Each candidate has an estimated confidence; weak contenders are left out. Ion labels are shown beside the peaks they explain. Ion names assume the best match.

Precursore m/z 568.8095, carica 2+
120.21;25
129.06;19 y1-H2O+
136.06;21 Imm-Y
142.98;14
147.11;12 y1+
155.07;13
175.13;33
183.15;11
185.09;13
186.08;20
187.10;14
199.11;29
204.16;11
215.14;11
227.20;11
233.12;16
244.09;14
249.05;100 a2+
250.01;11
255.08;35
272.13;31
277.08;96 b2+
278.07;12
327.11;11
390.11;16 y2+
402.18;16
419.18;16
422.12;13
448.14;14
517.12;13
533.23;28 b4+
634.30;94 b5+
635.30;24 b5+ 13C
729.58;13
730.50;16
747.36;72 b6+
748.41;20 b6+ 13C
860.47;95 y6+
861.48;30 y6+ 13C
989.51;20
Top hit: LYKKTLY(ph)K (80%) / LYKKT(ph)LYK (15%)
The doubt is over which residue is modified.

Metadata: The sample is from Rattus norvegicus. Conditions of this sample: strain: Sprague Dawley; material: ventral tegmental area tissue; extract: RIPA lysate, SDS-PAGE in-gel trypsin digest. The mass spectrometer used for acquisition was Orbitrap Fusion Lumos. Fragment m/z values are accurate only to about 0.5.